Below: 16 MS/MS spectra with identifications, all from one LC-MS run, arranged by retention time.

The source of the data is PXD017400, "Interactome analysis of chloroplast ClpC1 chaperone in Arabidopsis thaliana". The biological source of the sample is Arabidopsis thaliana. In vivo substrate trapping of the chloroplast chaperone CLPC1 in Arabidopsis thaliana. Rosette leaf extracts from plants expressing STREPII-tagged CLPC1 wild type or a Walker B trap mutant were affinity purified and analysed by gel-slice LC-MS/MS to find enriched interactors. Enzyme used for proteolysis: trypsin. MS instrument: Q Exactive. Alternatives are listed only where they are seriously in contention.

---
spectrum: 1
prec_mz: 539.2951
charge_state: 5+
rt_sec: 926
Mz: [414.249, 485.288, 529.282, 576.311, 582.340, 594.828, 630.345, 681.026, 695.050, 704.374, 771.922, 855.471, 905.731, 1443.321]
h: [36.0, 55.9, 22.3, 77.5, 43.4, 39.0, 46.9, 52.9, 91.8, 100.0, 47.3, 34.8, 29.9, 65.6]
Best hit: RKEDTPKPAQPGQAPRPAGGAPAAPRA
Assignment confidence: good, 90%
Next best: none close
Fragment matches:
y5 485.288
y6 582.340
y13^2 594.828
y14^2 630.345
b3 414.249
b4 529.282
b7 855.471
b10^2 576.311
b21^3 704.374

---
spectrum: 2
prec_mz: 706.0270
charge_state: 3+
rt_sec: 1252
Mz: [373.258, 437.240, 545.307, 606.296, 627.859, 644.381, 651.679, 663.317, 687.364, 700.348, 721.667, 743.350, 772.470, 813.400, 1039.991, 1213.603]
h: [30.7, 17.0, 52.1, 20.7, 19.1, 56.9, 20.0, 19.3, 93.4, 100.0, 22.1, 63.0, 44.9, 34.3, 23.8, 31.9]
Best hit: KYQAHDPDNQFKVGDVVR
Assignment confidence: good, 90%
Next best: none close
Fragment matches:
y3 373.258
y5 545.307
y6 644.381
y7 772.470
y12^2 687.364
y14^2 813.400
b6 743.350
prec-NH3^3 700.348

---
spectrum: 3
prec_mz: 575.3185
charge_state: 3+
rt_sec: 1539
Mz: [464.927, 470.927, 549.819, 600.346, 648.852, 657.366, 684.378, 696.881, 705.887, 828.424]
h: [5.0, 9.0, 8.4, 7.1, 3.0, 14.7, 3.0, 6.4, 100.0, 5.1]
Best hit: EAIPNTPLERSEVIR
Assignment confidence: good, 90%
Next best: none close
Fragment matches:
y9^2 549.819
y10^2 600.346
y11^2 657.366
y12^2 705.887
y12^3 470.927
y11-NH3^2 648.852
y12-H2O^2 696.881

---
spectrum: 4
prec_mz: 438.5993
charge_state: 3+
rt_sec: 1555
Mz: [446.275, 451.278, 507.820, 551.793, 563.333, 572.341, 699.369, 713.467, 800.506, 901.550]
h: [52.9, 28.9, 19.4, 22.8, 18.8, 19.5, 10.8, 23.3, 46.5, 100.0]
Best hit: GIEITSLSRPIK
Assignment confidence: good, 90%
Next best: none close
Fragment matches:
y6 713.467
y7 800.506
y8 901.550
y8^2 451.278
y9^2 507.820
y10^2 572.341
y10-H2O^2 563.333

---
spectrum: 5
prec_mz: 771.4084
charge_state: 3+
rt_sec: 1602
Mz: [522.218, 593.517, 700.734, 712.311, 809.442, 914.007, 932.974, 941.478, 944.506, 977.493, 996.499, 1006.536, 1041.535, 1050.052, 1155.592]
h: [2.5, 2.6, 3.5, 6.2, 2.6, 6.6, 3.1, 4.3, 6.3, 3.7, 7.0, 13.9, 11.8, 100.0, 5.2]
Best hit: NVSGEVIRWNNVSGPEKIDAK
Assignment confidence: good, 90%
Next best: none close
Fragment matches:
y9 944.506
y18^2 1006.536
y19^2 1050.052
b9 1041.535
b10 1155.592

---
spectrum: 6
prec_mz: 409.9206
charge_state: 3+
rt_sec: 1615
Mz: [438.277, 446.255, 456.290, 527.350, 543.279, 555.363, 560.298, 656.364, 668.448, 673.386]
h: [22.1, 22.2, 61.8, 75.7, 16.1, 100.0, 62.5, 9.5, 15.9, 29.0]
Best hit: VRISVLNDALK
Assignment confidence: good, 90%
Next best: none close
Fragment matches:
y4 446.255
y5 560.298
y6 673.386
b4 456.290
b5 555.363
b6 668.448
y5-NH3 543.279
y6-NH3 656.364
b4-H2O 438.277

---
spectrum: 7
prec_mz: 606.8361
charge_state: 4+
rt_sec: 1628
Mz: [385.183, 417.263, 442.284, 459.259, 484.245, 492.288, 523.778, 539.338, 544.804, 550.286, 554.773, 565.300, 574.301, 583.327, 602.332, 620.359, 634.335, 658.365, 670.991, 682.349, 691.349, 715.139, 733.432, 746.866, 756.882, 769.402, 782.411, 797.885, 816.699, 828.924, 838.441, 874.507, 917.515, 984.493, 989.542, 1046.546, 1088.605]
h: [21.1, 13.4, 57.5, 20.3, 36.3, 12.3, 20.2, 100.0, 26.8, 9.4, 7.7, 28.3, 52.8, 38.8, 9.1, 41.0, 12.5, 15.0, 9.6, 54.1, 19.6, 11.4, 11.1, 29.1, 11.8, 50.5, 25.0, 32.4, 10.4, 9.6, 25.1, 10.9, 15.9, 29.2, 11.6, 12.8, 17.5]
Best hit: HILQQLQTM[Oxidation]NIVDLDTKGGRK
Assignment confidence: good, 90%
Next best: none close
Fragment matches:
y4 417.263
y8 874.507
y9 989.542
y10 1088.605
y10^2 544.804
y12^2 658.365
y14^2 782.411
y16^3 602.332
b4 492.288
b5 620.359
b6 733.432

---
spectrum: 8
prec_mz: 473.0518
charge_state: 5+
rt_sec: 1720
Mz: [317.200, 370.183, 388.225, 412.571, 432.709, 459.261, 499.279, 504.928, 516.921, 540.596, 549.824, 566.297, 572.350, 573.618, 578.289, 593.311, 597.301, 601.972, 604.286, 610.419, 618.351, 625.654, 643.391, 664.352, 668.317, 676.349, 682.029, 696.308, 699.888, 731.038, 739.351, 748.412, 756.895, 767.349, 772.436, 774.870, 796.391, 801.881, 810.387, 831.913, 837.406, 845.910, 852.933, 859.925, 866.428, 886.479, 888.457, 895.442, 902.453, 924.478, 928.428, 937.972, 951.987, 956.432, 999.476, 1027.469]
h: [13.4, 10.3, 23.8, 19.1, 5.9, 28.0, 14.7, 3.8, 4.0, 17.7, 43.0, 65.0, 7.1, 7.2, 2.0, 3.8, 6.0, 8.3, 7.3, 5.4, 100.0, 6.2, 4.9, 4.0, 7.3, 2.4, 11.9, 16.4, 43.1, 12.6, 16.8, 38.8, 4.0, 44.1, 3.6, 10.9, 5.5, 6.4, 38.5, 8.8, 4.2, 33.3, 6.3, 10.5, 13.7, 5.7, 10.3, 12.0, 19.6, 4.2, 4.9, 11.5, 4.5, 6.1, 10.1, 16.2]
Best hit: VAFDRGGYPYHGRIEALAAAAR
Assignment confidence: firm, 99%
Next best: none close
Fragment matches:
y4 388.225
y5 459.261
y6 572.350
y7 643.391
y8 772.436
y11^2 549.824
y12^2 618.351
y12^3 412.571
y13^2 699.888
y14^2 748.412
y14^3 499.279
y19^3 682.029
y20^3 731.038
b8 866.428
b15^2 859.925
b15^3 573.618
b16^2 895.442
b16^3 597.301
b17^2 951.987

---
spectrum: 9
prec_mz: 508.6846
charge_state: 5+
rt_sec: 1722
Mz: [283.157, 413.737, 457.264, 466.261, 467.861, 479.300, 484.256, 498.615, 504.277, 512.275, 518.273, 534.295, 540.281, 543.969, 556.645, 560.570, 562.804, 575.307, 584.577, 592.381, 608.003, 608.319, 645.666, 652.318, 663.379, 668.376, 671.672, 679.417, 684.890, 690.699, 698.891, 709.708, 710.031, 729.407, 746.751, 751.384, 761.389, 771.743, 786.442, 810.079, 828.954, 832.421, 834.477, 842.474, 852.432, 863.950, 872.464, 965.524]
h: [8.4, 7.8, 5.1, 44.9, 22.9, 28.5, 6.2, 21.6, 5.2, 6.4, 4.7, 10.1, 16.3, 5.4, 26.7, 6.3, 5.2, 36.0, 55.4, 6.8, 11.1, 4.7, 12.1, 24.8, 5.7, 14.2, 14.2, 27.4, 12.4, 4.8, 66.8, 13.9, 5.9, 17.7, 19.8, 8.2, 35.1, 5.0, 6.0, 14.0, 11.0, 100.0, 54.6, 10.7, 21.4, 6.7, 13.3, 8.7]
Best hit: GFPGKDAAKPSGRLFAPYSIFKGK
Assignment confidence: good, 90%
Next best: none close
Fragment matches:
y4 479.300
y5 592.381
y6 679.417
y7 842.474
y15^2 834.477
y15^3 556.645
y21^3 746.751
b9 872.464
b16^3 534.295
int PGKDAA 540.281

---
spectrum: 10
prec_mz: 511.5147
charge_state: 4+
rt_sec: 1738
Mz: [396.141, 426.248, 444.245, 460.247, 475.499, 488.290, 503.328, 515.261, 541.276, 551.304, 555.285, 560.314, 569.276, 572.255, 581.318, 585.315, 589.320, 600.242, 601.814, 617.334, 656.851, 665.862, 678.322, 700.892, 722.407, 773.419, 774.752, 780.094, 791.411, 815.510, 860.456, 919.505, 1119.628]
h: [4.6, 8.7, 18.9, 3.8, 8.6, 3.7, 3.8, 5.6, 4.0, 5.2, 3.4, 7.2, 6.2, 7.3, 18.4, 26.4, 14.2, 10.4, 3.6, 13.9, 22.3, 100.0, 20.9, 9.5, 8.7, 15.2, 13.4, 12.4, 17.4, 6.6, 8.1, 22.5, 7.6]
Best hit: SGPDGWIPNTVKIYSHGSK
Assignment confidence: good, 90%
Next best: none close
Fragment matches:
y5 515.261
y6 678.322
y7 791.411
y8 919.505
y10 1119.628
y10^2 560.314
y11^2 617.334
y12^2 665.862
y12^3 444.245
y13^2 722.407
y17^4 475.499
b6 600.242
y10-H2O^2 551.304
y12-H2O^2 656.851
int PDGWI 569.276

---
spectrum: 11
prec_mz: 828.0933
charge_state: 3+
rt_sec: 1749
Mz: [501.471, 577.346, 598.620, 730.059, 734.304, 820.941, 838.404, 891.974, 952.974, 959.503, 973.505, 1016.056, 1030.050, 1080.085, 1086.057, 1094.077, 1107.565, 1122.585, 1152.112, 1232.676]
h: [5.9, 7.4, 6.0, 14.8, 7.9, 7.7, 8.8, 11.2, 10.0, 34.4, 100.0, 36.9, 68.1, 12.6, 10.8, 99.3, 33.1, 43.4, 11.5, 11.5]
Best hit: AVVHEHREELQRLNAYIQGGY
Assignment confidence: good, 90%
Next best: none close
Fragment matches:
b15^2 891.974
b16^2 973.505
b17^2 1030.050
b18^2 1094.077
b19^2 1122.585

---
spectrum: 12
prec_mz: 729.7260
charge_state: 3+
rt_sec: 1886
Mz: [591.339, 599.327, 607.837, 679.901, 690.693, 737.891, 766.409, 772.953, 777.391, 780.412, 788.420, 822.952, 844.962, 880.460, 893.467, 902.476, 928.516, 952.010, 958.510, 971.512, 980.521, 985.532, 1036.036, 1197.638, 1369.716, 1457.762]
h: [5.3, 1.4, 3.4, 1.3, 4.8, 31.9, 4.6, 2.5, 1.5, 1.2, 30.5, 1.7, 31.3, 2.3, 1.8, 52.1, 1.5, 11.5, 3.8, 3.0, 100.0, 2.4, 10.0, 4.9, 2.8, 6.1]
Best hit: VQGVDITPYPIARGEPATFR
Assignment confidence: good, 90%
Next best: none close
Fragment matches:
y7 777.391
y11^2 607.837
y13^2 737.891
y14^2 788.420
y15^2 844.962
y16^2 902.476
y17^2 952.010
y18^2 980.521
y11-NH3 1197.638
y11-NH3^2 599.327
y13-NH3 1457.762
y16-H2O^2 893.467
y18-H2O^2 971.512
y19-NH3^2 1036.036

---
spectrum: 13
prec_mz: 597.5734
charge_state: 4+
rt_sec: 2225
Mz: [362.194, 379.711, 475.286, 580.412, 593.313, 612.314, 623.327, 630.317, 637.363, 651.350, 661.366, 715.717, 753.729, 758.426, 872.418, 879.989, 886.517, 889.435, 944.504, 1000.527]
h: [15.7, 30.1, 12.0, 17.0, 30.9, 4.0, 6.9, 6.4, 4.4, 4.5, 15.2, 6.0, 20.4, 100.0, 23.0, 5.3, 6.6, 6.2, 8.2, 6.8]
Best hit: KDAWEELKSTLEAKPWISQK
Assignment confidence: good, 90%
Next best: none close
Fragment matches:
y4 475.286
y5 661.366
y6 758.426
y6^2 379.711
y7 886.517
y19^3 753.729
b7 872.418
b8 1000.527
b11^2 651.350
prec-NH3^4 593.313
int PWISQ 612.314

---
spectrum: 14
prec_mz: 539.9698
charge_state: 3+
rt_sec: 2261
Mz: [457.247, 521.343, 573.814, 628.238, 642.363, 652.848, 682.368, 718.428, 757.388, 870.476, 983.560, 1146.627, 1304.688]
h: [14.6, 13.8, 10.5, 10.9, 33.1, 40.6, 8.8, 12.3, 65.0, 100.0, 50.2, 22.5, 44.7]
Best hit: LSIGTYLLDGKYFK
Assignment confidence: firm, 99%
Next best: none close
Fragment matches:
y3 457.247
y5 642.363
y6 757.388
y7 870.476
y8 983.560
y9 1146.627
y9^2 573.814
y11 1304.688
y11^2 652.848

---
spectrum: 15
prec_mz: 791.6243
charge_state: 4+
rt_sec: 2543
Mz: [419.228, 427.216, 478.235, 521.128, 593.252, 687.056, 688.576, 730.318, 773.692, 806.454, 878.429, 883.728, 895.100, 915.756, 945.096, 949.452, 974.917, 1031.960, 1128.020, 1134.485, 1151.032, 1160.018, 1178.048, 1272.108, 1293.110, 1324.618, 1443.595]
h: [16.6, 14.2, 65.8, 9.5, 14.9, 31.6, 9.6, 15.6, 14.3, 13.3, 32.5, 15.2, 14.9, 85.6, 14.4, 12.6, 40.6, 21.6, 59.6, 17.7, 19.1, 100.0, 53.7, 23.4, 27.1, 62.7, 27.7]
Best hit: FALSPTEVGSLISM[Oxidation]GSKDSSEFFHDPSM[Oxidation]K
Assignment confidence: good, 90%
Next best: none close
Fragment matches:
y4 478.235
y5 593.252
y6 730.318
y17^2 974.917
y21^2 1160.018
y21^3 773.692
y24^2 1324.618
y25^3 915.756
b4 419.228
y21-CH4SO^2 1128.020
y21-H2O^2 1151.032

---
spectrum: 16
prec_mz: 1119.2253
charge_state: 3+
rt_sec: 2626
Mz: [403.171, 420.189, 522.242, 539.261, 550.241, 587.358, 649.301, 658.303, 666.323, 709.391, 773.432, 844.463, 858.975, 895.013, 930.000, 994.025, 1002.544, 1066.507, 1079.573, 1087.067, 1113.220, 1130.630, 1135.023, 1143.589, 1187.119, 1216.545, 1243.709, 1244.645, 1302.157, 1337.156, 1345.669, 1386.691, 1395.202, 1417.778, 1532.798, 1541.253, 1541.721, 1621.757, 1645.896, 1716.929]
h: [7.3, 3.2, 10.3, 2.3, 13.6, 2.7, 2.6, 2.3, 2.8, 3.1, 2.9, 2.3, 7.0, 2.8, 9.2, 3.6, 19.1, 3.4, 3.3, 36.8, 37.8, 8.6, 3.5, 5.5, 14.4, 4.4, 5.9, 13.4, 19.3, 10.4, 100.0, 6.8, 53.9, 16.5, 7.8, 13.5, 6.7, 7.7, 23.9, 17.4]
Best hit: QFSGFVSDDSIGEQAAALDSSLKGTAWANAIAK
Assignment confidence: firm, 99%
Next best: none close
Fragment matches:
y6 587.358
y7 773.432
y8 844.463
y10 1002.544
y11 1130.630
y12 1243.709
y14 1417.778
y14^2 709.391
y15 1532.798
y16 1645.896
y17 1716.929
y17^2 858.975
y19^2 930.000
y20^2 994.025
y22^2 1087.067
y23^2 1143.589
y24^2 1187.119
y25^2 1244.645
y26^2 1302.157
y27^2 1345.669
y28^2 1395.202
b4 420.189
b6 666.323
y27-NH3^2 1337.156
y28-NH3^2 1386.691
b6-NH3 649.301
prec-H2O^3 1113.220